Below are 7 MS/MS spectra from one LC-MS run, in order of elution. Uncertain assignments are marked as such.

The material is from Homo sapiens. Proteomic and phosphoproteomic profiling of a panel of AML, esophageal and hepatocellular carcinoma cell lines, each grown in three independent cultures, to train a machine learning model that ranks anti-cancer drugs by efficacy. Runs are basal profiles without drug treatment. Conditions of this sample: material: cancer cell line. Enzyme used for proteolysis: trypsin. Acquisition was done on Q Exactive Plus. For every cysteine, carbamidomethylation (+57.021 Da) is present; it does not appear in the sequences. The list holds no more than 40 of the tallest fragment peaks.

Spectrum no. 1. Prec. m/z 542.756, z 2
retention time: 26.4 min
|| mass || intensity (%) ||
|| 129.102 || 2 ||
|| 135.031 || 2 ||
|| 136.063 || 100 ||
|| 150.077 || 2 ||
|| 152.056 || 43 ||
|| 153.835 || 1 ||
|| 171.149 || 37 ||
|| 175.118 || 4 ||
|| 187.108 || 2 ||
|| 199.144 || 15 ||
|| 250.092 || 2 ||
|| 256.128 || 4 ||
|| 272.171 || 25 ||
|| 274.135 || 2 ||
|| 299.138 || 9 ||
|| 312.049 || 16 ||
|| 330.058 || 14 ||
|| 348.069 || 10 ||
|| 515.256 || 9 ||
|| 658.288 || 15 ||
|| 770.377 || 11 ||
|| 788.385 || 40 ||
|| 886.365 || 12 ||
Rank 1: VVSSVSSS[Phospho]PR
Confidence in the match: 0.40
Alternative assignments: VVSSVS[Phospho]SSPR - 0.25; VVSSVSS[Phospho]SPR - 0.10; VVSS[Phospho]VSSSPR - 0.10; something unlisted - 0.15
The peaks do not settle the modification site.
Labelled peaks for the leading candidate:
* 171.149 = a2
* 175.118 = y1
* 199.144 = b2
* 272.171 = y2
* 515.256 = y5-H3PO4
* 788.385 = y8-H3PO4
* 886.365 = y8

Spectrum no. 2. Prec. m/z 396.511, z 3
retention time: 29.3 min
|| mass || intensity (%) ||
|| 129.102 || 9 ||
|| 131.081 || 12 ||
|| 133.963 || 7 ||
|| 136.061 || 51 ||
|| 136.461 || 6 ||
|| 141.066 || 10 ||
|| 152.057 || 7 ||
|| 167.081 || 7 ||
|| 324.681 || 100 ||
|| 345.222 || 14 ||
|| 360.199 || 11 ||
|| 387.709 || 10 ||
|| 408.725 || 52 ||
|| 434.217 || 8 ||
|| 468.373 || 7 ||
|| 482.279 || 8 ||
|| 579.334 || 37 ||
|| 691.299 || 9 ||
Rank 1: ASDPAS[Phospho]PHIGR
Confidence in the match: 0.99
Labelled peaks:
* 131.081 = a2
* 141.066 = b2-H2O
* 324.681 = y6-H3PO4++
* 345.222 = y3
* 360.199 = y7-H3PO4++
* 408.725 = y8-H3PO4++
* 482.279 = y4
* 579.334 = y5

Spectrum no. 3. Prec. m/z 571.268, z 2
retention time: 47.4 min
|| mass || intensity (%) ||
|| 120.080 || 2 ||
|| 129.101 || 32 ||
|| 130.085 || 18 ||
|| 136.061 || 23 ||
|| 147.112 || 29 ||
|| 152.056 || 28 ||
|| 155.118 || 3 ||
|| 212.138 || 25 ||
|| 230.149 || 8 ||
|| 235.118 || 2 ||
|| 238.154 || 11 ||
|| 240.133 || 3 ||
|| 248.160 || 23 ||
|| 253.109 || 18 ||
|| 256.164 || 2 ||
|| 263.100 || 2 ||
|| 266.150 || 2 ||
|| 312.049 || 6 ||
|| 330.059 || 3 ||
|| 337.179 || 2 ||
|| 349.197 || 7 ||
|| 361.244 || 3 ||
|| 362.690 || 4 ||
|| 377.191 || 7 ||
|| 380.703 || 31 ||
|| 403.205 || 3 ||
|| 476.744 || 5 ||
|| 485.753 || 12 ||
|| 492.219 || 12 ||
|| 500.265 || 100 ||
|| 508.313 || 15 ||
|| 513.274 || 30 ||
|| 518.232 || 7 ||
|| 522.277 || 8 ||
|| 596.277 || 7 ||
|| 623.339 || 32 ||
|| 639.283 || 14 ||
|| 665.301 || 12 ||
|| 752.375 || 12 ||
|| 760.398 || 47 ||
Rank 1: T[Phospho]SIHDFLTK
Confidence in the match: 0.60
Alternative assignments: TS[Phospho]IHDFLTK - 0.35
The peaks do not settle the modification site.
Labelled peaks for the leading candidate:
* 120.080 = F immonium
* 129.101 = y1-H2O
* 130.085 = y1-NH3
* 147.112 = y1
* 230.149 = y2-H2O
* 248.160 = y2
* 361.244 = y3
* 380.703 = y6++
* 508.313 = y4
* 522.277 = precursor-H3PO4++
* 623.339 = y5
* 760.398 = y6

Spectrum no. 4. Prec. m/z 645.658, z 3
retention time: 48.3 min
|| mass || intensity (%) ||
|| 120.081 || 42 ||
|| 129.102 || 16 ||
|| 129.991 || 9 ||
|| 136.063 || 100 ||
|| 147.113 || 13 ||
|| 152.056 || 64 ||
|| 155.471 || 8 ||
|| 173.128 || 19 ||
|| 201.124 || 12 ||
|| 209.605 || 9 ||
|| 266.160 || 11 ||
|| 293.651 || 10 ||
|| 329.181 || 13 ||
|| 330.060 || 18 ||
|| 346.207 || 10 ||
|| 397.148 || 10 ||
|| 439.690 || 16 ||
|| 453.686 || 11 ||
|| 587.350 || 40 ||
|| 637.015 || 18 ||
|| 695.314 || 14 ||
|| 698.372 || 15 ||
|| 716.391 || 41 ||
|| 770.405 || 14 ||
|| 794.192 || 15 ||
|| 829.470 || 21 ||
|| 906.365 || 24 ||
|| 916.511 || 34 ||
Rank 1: KHS[Phospho]STGDLLSLELQQAK
Confidence in the match: 0.45
Alternative assignments: KHSS[Phospho]TGDLLSLELQQAK - 0.35; KHSST[Phospho]GDLLSLELQQAK - 0.20
The peaks do not settle the modification site.
Labelled peaks for the leading candidate:
* 129.102 = y1-H2O
* 147.113 = y1
* 201.124 = y2-NH3
* 266.160 = b2
* 329.181 = y3-NH3
* 346.207 = y3
* 397.148 = b7++
* 453.686 = b8++
* 587.350 = y5
* 695.314 = b7-H3PO4
* 698.372 = y6-H2O
* 716.391 = y6
* 829.470 = y7
* 906.365 = b8
* 916.511 = y8

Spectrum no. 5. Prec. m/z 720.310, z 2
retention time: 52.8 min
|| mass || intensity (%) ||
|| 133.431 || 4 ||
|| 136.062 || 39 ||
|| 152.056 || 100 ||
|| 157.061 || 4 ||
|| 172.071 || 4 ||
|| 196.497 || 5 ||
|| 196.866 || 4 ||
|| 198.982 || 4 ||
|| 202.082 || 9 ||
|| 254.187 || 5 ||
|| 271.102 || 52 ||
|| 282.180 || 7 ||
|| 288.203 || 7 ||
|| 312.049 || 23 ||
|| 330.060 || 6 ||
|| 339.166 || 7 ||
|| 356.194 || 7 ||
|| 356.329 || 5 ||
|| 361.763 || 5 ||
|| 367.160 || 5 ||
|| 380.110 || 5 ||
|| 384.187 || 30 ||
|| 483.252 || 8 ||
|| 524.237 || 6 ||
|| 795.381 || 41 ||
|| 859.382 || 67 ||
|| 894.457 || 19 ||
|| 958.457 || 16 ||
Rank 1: SNS[Phospho]LVSTFTM[Oxidation]EK
Confidence in the match: 0.75
Alternative assignments: S[Phospho]NSLVSTFTM[Oxidation]EK - 0.15
The peaks do not settle the modification site.
Labelled peaks for the leading candidate:
* 202.082 = b2
* 271.102 = b3-H3PO4
* 384.187 = b4-H3PO4
* 483.252 = b5-H3PO4
* 524.237 = y4
* 859.382 = y7
* 894.457 = y8-CH4SO
* 958.457 = y8

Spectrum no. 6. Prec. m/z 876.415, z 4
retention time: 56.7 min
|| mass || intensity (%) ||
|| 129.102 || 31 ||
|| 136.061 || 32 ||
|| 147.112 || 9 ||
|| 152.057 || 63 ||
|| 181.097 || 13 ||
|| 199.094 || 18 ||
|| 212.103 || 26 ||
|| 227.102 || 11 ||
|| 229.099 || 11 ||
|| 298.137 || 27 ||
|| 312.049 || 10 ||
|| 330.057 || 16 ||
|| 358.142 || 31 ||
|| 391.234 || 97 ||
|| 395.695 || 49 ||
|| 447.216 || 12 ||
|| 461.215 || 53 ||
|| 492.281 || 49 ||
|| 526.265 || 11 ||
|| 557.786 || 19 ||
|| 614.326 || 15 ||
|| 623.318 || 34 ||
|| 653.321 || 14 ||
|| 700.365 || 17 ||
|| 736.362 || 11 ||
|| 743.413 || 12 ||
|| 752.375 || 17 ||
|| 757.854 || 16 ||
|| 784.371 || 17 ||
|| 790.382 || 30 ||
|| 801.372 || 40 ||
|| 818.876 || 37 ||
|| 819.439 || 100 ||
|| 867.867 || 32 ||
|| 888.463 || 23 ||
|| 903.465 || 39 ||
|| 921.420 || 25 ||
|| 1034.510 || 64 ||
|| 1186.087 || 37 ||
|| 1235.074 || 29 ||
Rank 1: MPEANQLHLPNLNSQVDSPSSEKS[Phospho]PVMTPFK
Confidence in the match: 0.85
Alternative assignments: something unlisted - 0.15
Labelled peaks:
* 129.102 = y1-H2O
* 147.112 = y1
* 212.103 = int PN
* 227.102 = int PE
* 229.099 = b2
* 298.137 = int PEA
* 358.142 = b3
* 391.234 = y3
* 461.215 = b8++
* 492.281 = y4
* 526.265 = int PVMTP
* 623.318 = y5
* 653.321 = int PEANQL
* 752.375 = y14-H3PO4++
* 757.854 = y13++
* 784.371 = b7
* 801.372 = y14++
* 819.439 = y7
* 888.463 = y8-H3PO4
* 921.420 = b8
* 1034.510 = b9
* 1186.087 = y22-H3PO4++
* 1235.074 = y22++

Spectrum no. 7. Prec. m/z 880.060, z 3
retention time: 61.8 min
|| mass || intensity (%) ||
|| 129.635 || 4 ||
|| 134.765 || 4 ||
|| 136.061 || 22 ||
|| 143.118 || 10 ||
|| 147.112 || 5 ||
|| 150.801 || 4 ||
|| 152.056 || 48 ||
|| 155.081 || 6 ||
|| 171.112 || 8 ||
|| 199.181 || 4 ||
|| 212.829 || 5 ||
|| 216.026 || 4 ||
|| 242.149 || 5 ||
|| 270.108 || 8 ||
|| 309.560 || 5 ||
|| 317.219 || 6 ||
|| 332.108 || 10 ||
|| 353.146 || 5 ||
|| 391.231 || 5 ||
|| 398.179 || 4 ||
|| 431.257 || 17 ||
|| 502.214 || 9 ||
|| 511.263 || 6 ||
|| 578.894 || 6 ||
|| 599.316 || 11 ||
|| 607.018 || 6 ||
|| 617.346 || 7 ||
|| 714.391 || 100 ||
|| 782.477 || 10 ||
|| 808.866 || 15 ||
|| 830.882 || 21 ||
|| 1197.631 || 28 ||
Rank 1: AVSEDVSNGSSGS[Phospho]PSPGDTLPWNLGK
Confidence in the match: 0.40
Alternative assignments: AVSEDVSNGSSGSPS[Phospho]PGDTLPWNLGK - 0.30; AVSEDVS[Phospho]NGSSGSPSPGDTLPWNLGK - 0.10; AVSEDVSNGSS[Phospho]GSPSPGDTLPWNLGK - 0.05; something unlisted - 0.15
The peaks do not settle the modification site.
Labelled peaks for the leading candidate:
* 143.118 = a2
* 147.112 = y1
* 155.081 = int PG
* 171.112 = b2
* 270.108 = int PGD
* 317.219 = y3
* 332.108 = int SED
* 398.179 = int PWN
* 431.257 = y4
* 502.214 = b5
* 511.263 = int LPWN
* 599.316 = y11++
* 617.346 = y5
* 714.391 = y6
* 1197.631 = y11